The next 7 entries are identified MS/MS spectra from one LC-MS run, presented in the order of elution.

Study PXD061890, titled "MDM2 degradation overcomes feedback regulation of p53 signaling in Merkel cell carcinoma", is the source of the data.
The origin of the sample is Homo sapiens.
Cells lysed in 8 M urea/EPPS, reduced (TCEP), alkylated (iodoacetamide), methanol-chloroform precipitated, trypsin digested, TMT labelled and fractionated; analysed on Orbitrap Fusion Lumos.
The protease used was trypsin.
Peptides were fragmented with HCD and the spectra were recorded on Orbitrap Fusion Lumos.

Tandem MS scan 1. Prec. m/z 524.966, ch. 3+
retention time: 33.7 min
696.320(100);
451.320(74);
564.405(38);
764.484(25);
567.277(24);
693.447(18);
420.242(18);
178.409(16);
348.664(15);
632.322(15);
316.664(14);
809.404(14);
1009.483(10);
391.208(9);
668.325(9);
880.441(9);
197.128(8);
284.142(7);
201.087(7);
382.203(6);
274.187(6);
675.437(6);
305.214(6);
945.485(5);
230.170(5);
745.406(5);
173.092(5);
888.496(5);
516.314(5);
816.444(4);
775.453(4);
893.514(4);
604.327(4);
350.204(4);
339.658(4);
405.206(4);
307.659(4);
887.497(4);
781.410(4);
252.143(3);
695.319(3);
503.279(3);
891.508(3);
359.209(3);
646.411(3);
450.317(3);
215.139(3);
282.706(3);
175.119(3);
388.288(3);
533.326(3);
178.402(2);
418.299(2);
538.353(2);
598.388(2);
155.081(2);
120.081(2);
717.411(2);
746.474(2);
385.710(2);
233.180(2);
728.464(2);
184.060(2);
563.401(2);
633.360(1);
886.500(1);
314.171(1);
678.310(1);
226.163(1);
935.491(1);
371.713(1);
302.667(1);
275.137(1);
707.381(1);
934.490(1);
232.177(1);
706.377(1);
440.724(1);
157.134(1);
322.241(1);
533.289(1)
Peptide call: [TMTpro]-DM[Oxidation]EIAELK[TMTpro]
Conf.: near certain
PTMs: a TMTpro tag on the N-terminus, oxidation on M2 and a TMTpro tag on K8
Source protein: Thyroid receptor-interacting protein 11 (TRIP11, Q15643)
Residues the ladder does not order: none
Peak identities:
696.320  b3
451.320  y1
564.405  y2
764.484  y4
567.277  b2
693.447  y3
420.242  b1
632.322  b3-CH4SO
809.404  b4
1009.483  b6
668.325  a3
880.441  b5
201.087  AE internal
675.437  y3-H2O
305.214  intact tag
945.485  b6-CH4SO
745.406  b4-CH4SO
173.092  AE-CO internal
816.444  b5-CH4SO
781.410  a4
503.279  b2-CH4SO
282.706  y2++
746.474  y4-H2O
314.171  EIA internal
678.310  b3-H2O
226.163  y1++

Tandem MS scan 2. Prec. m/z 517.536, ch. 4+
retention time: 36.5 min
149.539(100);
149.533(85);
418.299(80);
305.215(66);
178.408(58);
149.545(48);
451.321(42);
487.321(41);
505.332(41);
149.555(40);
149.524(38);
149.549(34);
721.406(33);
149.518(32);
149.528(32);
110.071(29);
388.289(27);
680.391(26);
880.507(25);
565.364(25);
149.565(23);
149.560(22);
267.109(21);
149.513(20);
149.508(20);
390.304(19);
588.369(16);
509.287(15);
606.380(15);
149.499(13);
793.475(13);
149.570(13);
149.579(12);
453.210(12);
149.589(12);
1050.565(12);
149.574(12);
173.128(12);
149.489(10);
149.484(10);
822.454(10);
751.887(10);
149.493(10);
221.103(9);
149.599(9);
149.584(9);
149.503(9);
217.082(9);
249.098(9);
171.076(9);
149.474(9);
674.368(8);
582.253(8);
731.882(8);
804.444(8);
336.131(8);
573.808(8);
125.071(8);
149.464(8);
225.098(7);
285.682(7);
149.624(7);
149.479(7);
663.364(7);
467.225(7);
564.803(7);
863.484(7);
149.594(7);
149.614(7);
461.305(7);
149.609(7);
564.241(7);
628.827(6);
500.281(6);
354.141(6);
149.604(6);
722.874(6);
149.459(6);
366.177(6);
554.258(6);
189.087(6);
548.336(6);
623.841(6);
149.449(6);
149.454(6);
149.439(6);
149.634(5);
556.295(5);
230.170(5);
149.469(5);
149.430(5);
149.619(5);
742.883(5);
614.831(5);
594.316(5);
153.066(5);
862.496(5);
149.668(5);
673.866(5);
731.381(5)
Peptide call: [TMTpro]-LSTDTVEHSLDNK[TMTpro]
Conf.: near certain
PTMs: a TMTpro tag on the N-terminus and a TMTpro tag on K13
Source protein: Caspase-2 (CASP2, P42575)
Residues the ladder does not order: none
Peak identities:
418.299  b1
305.215  intact tag
451.321  y1
487.321  b2-H2O
505.332  b2
721.406  b4
110.071  imm H
680.391  y3
880.507  y5
565.364  y2
390.304  a1
588.369  b3-H2O
509.287  y6++
606.380  b3
793.475  y4
453.210  VEHS internal
1050.565  b7
822.454  b5
751.887  b11++
731.882  y10++ isotope
804.444  b5-H2O
336.131  EHS-H2O internal
573.808  y7++
663.364  y3-NH3
467.225  TVEH internal
564.803  y7-H2O++
863.484  y5-NH3
628.827  b9-H2O++
500.281  y6-H2O++
354.141  EHS internal
722.874  y10-NH3++
366.177  VEH internal
548.336  y2-NH3
742.883  b11-H2O++
614.831  y8-NH3++
594.316  b8++
862.496  y5-H2O
673.866  y9++
731.381  y10++

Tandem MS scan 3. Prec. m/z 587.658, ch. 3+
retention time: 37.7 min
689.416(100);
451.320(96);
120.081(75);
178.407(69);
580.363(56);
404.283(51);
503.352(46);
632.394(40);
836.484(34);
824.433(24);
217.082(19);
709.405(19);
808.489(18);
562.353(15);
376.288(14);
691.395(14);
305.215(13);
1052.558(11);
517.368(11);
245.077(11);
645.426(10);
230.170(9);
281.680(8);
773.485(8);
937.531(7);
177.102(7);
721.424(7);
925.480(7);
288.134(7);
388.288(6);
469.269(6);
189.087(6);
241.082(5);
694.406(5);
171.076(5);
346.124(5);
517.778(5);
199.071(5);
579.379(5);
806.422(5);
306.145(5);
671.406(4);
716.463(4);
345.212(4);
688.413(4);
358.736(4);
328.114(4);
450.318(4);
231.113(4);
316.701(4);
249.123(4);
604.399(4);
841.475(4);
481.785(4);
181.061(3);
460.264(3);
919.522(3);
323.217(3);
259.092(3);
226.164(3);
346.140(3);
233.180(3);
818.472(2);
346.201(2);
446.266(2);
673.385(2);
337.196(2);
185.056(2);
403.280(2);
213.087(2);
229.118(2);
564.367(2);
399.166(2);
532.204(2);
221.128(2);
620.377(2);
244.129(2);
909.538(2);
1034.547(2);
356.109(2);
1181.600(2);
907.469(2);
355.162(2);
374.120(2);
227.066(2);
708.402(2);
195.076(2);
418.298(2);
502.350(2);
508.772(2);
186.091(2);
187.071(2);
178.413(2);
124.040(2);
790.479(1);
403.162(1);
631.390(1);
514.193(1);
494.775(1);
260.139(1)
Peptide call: [TMTpro]-VVEGFTDEEK[TMTpro]
Conf.: near certain
PTMs: a TMTpro tag on the N-terminus and a TMTpro tag on K10
Source protein: Ubiquitin-protein ligase E3C (UBE3C, Q15386)
Residues the ladder does not order: none
Peak identities:
689.416  b4
451.320  y1
120.081  imm F
580.363  y2
404.283  b1
503.352  b2
632.394  b3
836.484  b5
824.433  y4
217.082  TD internal
709.405  y3
808.489  a5
562.353  y2-H2O
376.288  a1
691.395  y3-H2O
305.215  intact tag
1052.558  b7
245.077  DE internal
281.680  y2-H2O++
937.531  b6
925.480  y5
288.134  GFT-H2O internal
189.087  TD-CO internal
241.082  EE-H2O internal
346.124  TDE internal
199.071  TD-H2O internal
806.422  y4-H2O
306.145  GFT internal
671.406  b4-H2O
328.114  TDE-H2O internal
231.113  FT-H2O internal
249.123  FT internal
604.399  a3
919.522  b6-H2O
259.092  EE internal
226.164  y1++
818.472  b5-H2O
346.201  y3-H2O++
229.118  VE internal
221.128  FT-CO internal
909.538  a6
1034.547  b7-H2O
356.109  DEE-H2O internal
1181.600  b8
907.469  y5-H2O
374.120  DEE internal
227.066  DE-H2O internal
187.071  EG internal

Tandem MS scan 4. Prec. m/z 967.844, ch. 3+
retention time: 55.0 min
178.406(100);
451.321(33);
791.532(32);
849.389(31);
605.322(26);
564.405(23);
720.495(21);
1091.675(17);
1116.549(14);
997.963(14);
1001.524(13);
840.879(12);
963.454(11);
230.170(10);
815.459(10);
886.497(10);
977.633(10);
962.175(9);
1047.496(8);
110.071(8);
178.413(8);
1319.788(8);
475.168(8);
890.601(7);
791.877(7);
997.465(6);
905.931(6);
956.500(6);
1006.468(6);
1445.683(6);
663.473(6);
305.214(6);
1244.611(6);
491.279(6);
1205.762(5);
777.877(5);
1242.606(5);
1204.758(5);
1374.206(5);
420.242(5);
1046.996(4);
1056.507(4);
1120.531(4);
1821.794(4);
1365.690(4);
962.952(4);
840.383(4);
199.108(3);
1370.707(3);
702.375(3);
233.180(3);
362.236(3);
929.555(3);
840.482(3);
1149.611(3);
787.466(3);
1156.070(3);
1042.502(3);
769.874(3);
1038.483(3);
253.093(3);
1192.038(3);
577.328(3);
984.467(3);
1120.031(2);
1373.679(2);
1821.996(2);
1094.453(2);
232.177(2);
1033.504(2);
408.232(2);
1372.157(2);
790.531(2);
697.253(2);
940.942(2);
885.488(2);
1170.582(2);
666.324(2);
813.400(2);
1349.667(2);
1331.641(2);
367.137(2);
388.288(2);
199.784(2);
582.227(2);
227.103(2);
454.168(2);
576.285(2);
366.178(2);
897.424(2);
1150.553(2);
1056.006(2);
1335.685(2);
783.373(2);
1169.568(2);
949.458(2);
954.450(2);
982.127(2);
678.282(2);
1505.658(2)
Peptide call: [TMTpro]-GENPLADDQSNHDINSVAGVLK[TMTpro]
Conf.: near certain
PTMs: a TMTpro tag on the N-terminus and a TMTpro tag on K22
Source protein: SLIT-ROBO Rho GTPase-activating protein 1 (SRGAP1, Q7Z6B7)
Residues the ladder does not order: none
Peak identities:
451.321  y1
791.532  y5
849.389  b13++
605.322  b3
564.405  y2
720.495  y4
1091.675  y8
1116.549  b8
997.963  b16-NH3++
1001.524  b7
840.879  b13-NH3++
815.459  b5
886.497  b6
977.633  y7
962.175  parent-NH3+++
1047.496  b17-NH3++
110.071  imm H
1319.788  y10
890.601  y6
791.877  b12++
997.465  b16-H2O++
905.931  b14++
1006.468  b16++
1445.683  b11
663.473  y3
305.214  intact tag
1244.611  b9
491.279  b2
1205.762  y9 isotope
1204.758  y9
1046.996  b17-H2O++
1056.507  b17++ isotope
1120.531  b19++ isotope
962.952  b15++
840.383  b13-H2O++
702.375  b4
362.236  b1
787.466  a5
253.093  HD internal
577.328  a3
1120.031  b19++
1331.641  b10
367.137  NHD internal
454.168  SNHD internal
366.178  HDI internal
897.424  b14-NH3++
1056.006  b17++
1169.568  b20++

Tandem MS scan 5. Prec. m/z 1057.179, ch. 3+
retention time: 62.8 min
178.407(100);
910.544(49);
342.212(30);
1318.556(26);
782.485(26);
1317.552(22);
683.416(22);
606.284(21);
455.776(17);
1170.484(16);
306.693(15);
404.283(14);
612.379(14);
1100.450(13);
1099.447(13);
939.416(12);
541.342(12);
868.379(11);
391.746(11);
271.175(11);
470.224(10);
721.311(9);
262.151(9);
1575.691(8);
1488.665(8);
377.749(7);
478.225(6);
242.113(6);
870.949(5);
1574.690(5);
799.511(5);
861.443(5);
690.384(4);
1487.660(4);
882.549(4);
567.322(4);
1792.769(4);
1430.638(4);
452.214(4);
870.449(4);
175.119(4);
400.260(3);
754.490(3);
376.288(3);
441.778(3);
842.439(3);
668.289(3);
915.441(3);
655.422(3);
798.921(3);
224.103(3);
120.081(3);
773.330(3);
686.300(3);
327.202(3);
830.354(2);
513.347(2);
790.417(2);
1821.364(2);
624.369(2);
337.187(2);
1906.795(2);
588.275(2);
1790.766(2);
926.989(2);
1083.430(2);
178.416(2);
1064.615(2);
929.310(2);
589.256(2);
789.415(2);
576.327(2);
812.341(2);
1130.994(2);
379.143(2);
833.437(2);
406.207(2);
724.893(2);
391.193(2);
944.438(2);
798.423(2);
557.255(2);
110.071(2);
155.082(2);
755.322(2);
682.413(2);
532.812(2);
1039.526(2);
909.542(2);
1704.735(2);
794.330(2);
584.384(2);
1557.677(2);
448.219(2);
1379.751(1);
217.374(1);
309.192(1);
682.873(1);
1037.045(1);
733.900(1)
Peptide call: [TMTpro]-VHAAVQPGSLDSESGIFAC[Carbamidomethyl]AFDQSESR
Conf.: near certain
PTMs: a TMTpro tag on the N-terminus and carbamidomethylation on C19
Source protein: Pleiotropic regulator 1 (PLRG1, O43660)
Residues the ladder does not order: P7-G8, L10-D11
Peak identities:
910.544  b6
342.212  b4++
1318.556  y11 isotope
782.485  b5
1317.552  y11
683.416  b4
606.284  y5
455.776  b6++
1170.484  y10
306.693  b3++
404.283  b1
612.379  b3
1100.450  y9 isotope
1099.447  y9
939.416  y8
541.342  b2
868.379  y7
391.746  b5++
271.175  b2++
470.224  PGSLD internal
721.311  y6
262.151  y2
1575.691  y14 isotope
478.225  y4
242.113  PGS internal
870.949  b15++ isotope
1574.690  y14
861.443  b15-H2O++
690.384  b11++
1487.660  y13
882.549  a6
567.322  b9-H2O++
1430.638  y12
870.449  b15++
175.119  y1
754.490  a5
376.288  a1
655.422  a4
798.921  b13++ isotope
224.103  PGS-H2O internal
120.081  imm F
513.347  a2
588.275  y5-H2O
1790.766  y16
926.989  b16++
1064.615  b8
589.256  y5-NH3
789.415  b13-H2O++
576.327  b9++
379.143  FAC[Carbamidomethyl] internal
724.893  b12-H2O++
391.193  y3
798.423  b13++
557.255  PGSLDS internal
110.071  imm H
155.082  PG internal
532.812  b8++
584.384  a3
1557.677  y14-NH3
1379.751  b11
733.900  b12++

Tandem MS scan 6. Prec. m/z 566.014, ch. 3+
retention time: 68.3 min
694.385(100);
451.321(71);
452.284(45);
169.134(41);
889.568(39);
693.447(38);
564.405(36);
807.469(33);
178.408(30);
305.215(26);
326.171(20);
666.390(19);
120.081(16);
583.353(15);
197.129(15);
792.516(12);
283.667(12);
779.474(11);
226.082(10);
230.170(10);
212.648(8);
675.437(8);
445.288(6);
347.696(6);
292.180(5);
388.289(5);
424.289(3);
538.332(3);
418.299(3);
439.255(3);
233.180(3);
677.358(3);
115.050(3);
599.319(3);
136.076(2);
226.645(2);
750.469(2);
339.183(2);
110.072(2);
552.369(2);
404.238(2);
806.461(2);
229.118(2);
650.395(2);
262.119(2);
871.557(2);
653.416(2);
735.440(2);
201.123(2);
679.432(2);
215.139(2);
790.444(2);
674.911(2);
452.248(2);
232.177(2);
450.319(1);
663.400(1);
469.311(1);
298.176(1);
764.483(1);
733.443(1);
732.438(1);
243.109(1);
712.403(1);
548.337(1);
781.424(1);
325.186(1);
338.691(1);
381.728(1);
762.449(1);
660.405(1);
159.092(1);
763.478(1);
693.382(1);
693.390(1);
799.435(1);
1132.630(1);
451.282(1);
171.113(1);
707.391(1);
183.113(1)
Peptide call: [TMTpro]-FNQLPVELK[TMTpro]
Conf.: near certain
PTMs: a TMTpro tag on the N-terminus and a TMTpro tag on K9
Source protein: Palmitoyl-protein thioesterase ABHD10, mitochondrial (ABHD10, Q9NUJ1)
Residues the ladder does not order: N2-Q3
Peak identities:
694.385  b3
451.321  y1
452.284  b1
169.134  PV-CO internal
889.568  y5
693.447  y3
564.405  y2
807.469  b4
305.215  intact tag
326.171  PVE internal
666.390  a3
120.081  imm F
197.129  PV internal
792.516  y4
779.474  a4
675.437  y3-H2O
445.288  y5++
424.289  a1
538.332  a2
439.255  LPVE internal
677.358  b3-NH3
229.118  VE internal
871.557  y5-H2O
201.123  VE-CO internal
790.444  b4-NH3
243.109  NQ internal
1132.630  b7
Probably co-isolated: [TMTpro]-M[Oxidation]FLSFPTTK[TMTpro] (3+, m/z 565.99): y2 552.369, b2 599.319, y3 653.416, b3 712.403, y4 750.469, b4 799.435

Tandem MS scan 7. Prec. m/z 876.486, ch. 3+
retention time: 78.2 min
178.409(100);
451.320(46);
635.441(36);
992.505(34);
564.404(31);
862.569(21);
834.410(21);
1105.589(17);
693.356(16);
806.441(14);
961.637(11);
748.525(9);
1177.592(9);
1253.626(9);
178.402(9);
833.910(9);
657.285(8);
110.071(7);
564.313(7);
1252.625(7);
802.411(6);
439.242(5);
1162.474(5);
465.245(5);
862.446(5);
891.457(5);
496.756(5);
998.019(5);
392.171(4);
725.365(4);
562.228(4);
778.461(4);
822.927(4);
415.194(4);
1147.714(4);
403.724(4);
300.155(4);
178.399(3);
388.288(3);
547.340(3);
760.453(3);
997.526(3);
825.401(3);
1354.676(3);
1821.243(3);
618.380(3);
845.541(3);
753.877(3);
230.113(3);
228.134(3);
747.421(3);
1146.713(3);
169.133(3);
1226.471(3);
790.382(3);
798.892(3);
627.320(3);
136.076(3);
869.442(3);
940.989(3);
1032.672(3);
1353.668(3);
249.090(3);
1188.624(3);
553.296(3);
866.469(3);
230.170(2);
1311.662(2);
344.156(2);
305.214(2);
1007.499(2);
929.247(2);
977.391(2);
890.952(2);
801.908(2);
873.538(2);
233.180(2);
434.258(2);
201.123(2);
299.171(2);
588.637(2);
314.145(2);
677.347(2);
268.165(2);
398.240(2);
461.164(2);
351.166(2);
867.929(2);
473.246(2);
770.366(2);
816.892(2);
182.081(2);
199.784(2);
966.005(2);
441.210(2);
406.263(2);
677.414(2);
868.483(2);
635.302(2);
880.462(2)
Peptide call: [TMTpro]-C[Carbamidomethyl]VELADLM[Oxidation]TQNAVNLAIK[TMTpro]
Conf.: near certain
PTMs: a TMTpro tag on the N-terminus, carbamidomethylation on C1, oxidation on M8 and a TMTpro tag on K18
Source protein: WD repeat and HMG-box DNA-binding protein 1 (WDHD1, O75717)
Residues the ladder does not order: A5-D6
Peak identities:
451.320  y1
635.441  y3
992.505  b6
564.404  y2
862.569  y5
1105.589  b7
693.356  b3
806.441  b4
961.637  y6
748.525  y4
1253.626  b8 isotope
564.313  b2
1252.625  b8
465.245  b1
415.194  TQNA internal
1147.714  y8 isotope
300.155  LAD internal
1354.676  b9 isotope
845.541  y5-NH3
230.113  TQ internal
228.134  NL internal
1146.713  y8
1032.672  y7
1353.668  b9
249.090  M[Oxidation]T internal
1188.624  b8-CH4SO
344.156  TQN internal
305.214  intact tag
299.171  NLA internal
314.145  QNA internal
398.240  AVNL internal